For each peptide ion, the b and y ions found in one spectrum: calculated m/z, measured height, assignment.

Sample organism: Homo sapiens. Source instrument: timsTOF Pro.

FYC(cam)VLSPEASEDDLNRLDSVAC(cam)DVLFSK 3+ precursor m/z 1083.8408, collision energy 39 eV
471.170	788 <b3>;
570.238	626 <b4>;
683.322	577 <b5>;
770.354	570 <b6>;
868.423	781 <y7>;
1048.502	682 <y18^2>;
1062.981	218 <b18^2>;
1125.561	345 <y10>;
1127.536	999 <y20^2>;
1240.584	964 <y22^2>;
1240.588	528 <y11>;
1284.100	542 <y23^2>;
1340.642	457 <y24^2>;
1390.176	844 <y25^2>

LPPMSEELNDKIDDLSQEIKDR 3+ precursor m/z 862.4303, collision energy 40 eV
418.241	775 <y3>;
494.775	804 <y8^2>;
627.805	448 <b11^2>;
660.367	999 <y5>;
666.344	402 <y11^2>;
788.426	500 <y6>;
875.458	52 <y7>;
897.439	379 <b8>;
901.468	281 <y15^2>;
988.542	339 <y8>;
1011.482	132 <b9>;
1027.983	597 <b18^2>;
1103.569	132 <y9>;
1188.073	459 <y20^2>;
1206.086	413 <b21^2>;
1236.600	477 <y21^2>;
1331.680	637 <y11>

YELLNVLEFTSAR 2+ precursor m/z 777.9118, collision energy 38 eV
293.113	799 <b2>;
333.188	112 <y3>;
406.197	643 <b3>;
434.236	537 <y4>;
519.281	999 <b4>;
581.304	549 <y5>;
633.324	724 <b5>;
710.347	687 <y6>;
732.393	450 <b6>;
823.431	955 <y7>;
845.477	162 <b7>;
922.499	362 <y8>;
1036.542	606 <y9>;
1149.626	75 <y10>;
1262.710	475 <y11>;
1391.753	293 <y12>

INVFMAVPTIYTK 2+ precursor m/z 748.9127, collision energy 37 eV
228.134	421 <b2>;
327.203	462 <b3>;
411.224	198 <y3>;
524.308	239 <y4>;
605.312	190 <b5>;
676.349	264 <b6>;
722.408	999 <y6>;
775.417	190 <b7>;
821.477	239 <y7>;
892.514	187 <y8>;
1023.554	380 <y9>;
1170.623	413 <y10>;
1269.691	182 <y11>

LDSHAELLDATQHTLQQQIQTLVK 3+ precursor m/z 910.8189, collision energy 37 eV
453.209	831 <b4>;
524.246	700 <b5>;
647.817	616 <b12^2>;
653.289	439 <b6>;
716.347	784 <b13^2>;
823.413	794 <b15^2>;
833.468	616 <y14^2>;
868.986	719 <y15^2>;
879.457	934 <b8>;
926.500	859 <y16^2>;
957.573	607 <y8>;
983.042	439 <y17^2>;
994.484	728 <b9>;
1039.584	999 <y18^2>;
1085.631	224 <y9>;
1104.105	476 <y19^2>;
1139.624	850 <y20^2>;
1166.569	971 <b11>